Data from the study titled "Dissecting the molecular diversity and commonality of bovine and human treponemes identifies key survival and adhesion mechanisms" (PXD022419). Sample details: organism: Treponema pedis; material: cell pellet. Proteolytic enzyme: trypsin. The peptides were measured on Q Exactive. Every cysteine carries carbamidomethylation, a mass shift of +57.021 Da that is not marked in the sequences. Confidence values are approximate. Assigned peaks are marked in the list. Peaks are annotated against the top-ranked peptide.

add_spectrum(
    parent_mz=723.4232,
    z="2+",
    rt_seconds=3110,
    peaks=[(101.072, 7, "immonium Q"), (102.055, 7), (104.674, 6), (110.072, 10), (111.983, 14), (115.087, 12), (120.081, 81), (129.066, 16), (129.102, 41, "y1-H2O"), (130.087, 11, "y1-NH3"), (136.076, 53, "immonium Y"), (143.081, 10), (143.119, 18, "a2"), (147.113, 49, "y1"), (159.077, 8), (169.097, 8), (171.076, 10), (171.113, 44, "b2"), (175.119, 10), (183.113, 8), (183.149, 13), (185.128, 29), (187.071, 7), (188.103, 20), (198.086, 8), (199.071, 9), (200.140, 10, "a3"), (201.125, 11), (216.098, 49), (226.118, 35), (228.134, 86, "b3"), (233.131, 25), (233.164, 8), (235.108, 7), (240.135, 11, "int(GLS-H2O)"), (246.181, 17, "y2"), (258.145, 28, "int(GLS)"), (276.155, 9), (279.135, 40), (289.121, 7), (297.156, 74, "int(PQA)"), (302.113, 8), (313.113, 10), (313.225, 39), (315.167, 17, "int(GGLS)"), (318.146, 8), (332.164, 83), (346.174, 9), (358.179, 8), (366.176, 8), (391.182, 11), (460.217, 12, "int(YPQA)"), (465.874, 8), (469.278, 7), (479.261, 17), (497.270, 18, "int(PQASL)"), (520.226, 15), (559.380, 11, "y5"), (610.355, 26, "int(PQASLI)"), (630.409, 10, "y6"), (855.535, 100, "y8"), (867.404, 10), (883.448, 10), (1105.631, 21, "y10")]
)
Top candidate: LGGLSYPQASLIVK, 99%
Elemental formula: C67H112N16O19; Monoisotopic mass: 1444.8290 Da; Precursor error: +2.0 ppm; Explained intensity: 48%; Bonds covered: 8 of 13; Observed mass: 1444.832 Da